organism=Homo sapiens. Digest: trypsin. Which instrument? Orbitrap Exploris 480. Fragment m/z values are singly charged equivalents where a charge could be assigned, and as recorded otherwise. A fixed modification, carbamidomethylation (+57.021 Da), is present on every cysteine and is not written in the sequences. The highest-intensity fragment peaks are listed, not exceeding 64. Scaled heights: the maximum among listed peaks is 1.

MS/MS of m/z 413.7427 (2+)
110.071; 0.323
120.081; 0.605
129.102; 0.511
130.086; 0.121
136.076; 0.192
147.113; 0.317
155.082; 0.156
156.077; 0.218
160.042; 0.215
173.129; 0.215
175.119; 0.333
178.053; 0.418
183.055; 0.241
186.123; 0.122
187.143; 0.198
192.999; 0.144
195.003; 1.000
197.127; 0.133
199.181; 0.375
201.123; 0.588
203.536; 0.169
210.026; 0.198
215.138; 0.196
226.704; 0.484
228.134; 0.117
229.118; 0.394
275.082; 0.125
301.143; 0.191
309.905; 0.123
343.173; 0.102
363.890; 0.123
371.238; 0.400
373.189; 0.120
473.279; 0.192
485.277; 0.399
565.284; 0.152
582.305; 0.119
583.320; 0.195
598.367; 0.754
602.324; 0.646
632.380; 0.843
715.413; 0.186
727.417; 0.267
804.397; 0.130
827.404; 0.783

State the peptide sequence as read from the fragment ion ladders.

The precursor is at m/z 413.7427, its charge is 2+, and its neutral mass is 825.471 Da.

y series read C-terminus first; origin at water plus a proton (19.018):
y1 175.119: +156.101 = R
y3 371.238: +196.119 = a gap that may be P + V (this step gives no order)
y4 485.277: +114.039 = N
y5 598.367: +113.090 = L/I
y6 727.417: +129.050 = E
From: last y ion; to: whole peptide (MH+); difference: 99.06 = V

Reading, N- to C-terminus: VELN[gap 196.119]R (unresolved stretches are given as masses). I and L are not distinguished.

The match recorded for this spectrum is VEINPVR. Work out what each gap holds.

PV weighs 196.121, for the gap of 196.119.
The whole peptide comes to 825.471 Da, against 825.471 measured.

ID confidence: very likely, 95%
Fragment matches: [(598.367, "y5+"), (201.123, "a2+"), (371.238, "y3+"), (485.277, "y4+"), (229.118, "b2+"), (175.119, "y1+"), (727.417, "y6+")]